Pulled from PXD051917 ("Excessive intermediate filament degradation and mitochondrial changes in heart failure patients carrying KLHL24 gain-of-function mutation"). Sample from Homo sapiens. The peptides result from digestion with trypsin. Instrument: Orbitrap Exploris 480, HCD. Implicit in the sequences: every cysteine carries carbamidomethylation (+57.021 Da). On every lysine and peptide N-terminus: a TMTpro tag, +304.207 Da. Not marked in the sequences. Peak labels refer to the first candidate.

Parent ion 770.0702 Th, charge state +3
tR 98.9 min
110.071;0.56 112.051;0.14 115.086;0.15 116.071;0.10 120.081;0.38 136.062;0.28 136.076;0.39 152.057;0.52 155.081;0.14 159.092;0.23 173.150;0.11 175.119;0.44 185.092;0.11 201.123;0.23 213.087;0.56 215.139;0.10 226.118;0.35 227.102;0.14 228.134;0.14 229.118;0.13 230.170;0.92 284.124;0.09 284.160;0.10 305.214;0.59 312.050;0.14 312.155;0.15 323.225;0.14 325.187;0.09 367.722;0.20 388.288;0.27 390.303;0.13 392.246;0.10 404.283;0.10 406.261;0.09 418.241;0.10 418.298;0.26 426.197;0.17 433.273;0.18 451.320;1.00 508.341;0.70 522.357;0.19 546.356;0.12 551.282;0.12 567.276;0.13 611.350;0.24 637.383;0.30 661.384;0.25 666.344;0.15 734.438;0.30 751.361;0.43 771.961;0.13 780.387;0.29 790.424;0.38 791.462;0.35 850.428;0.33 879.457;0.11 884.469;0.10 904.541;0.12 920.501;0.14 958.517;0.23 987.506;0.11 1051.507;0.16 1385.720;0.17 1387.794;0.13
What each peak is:
y1+: 451.32
y2+: 522.36
y3+: 637.38
y4+: 734.44
y4++: 367.72
y5+: 791.46
y6+: 920.50
b2+: 551.28
b4+: 751.36
b5+: 850.43
int. EGP: 284.12
int. VPD: 312.16
int. PDVN: 426.20
cleaved tag: 305.21
What it could be:
  MDAEVPDVNIEGPDAK 0.99
Molecular formula: C87[13C]14H164N20[15N]4O34S
Monoisotopic mass: 2307.1914 Da
Intensity explained: 28%
From protein: Neuroblast differentiation-associated protein AHNAK (AHNAK, Q09666)
Position in protein: 1418-1433
Taxon: Homo sapiens
Neutral mass: 2307.189 Da